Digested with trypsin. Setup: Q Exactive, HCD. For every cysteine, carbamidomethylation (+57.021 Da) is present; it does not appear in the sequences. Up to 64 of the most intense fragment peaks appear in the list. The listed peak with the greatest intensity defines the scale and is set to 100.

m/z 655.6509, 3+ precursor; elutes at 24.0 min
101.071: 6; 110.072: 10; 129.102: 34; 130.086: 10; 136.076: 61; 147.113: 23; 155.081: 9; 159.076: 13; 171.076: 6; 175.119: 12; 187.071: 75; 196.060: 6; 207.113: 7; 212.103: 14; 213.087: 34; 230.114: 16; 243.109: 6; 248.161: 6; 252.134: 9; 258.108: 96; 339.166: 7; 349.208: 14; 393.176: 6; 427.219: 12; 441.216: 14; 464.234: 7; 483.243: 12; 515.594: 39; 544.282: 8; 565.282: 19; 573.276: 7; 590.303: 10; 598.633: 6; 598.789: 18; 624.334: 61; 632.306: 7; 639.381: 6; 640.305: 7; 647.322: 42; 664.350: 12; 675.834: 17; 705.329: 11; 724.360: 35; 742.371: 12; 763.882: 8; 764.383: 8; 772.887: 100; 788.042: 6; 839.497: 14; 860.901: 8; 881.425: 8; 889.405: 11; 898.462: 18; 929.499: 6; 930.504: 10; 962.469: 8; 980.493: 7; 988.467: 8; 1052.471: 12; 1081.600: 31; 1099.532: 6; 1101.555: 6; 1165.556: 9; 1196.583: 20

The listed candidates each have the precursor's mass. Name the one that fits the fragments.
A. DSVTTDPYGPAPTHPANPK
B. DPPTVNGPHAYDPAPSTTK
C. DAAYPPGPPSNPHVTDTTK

C, which is DAAYPPGPPSNPHVTDTTK.

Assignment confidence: 99%
Identified fragments: 147.113 (y1); 248.161 (y2); 349.208 (y3); 464.234 (y4); 565.282 (y5); 664.350 (y6); 898.462 (y8); 1099.532 (y10); 1196.583 (y11); 647.322 (y12^2); 675.834 (y13^2); 724.360 (y14^2); 772.887 (y15^2); 187.071 (b2); 258.108 (b3); 129.102 (y1-H2O); 130.086 (y1-NH3); 763.882 (y15-H2O^2); 159.076 (a2); 230.114 (a3); 155.081 (internal-PG); 212.103 (internal-NP); 252.134 (internal-PPG); 339.166 (internal-GPPS); 110.072 (H immonium); 136.076 (Y immonium); 764.383 (y15-H2O^2 13C)